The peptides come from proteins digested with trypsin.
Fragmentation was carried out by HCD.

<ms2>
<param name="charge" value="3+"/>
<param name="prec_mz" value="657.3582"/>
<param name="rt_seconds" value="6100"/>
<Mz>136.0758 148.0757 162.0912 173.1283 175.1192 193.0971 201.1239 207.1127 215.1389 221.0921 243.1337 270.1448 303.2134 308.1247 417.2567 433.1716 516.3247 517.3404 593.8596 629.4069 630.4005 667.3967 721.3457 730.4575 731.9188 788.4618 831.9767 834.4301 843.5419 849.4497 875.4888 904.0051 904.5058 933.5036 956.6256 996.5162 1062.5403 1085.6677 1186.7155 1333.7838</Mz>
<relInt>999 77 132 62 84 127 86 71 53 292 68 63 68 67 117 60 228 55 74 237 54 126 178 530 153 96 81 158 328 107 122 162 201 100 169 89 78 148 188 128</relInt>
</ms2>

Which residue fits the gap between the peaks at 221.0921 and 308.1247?
The step is 87.0326; serine (S) has residue mass 87.0320 and matches it.

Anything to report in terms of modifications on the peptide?
Modifications to report: none.

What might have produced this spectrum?
YGSSLEFTELLTLVNRK [0.99]

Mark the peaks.
- y2+, 303.21
- y3+, 417.26
- y4+, 516.32
- y5+, 629.41
- y6+, 730.46
- y7+, 843.54
- y8+, 956.63
- y9+, 1085.67
- y10+, 1186.72
- y10++, 593.86
- y11+, 1333.78
- y11++, 667.40
- y12++, 731.92
- y13++, 788.46
- y14++, 831.98
- y15++, 875.49
- y16++, 904.01
- b2+, 221.09
- b3+, 308.12
- a2+, 193.10
- internal SL-CO, 173.13
- internal SL, 201.12
- internal LT, 215.14
- internal LE, 243.13
- imm Y, 136.08
- y16++ M+1, 904.51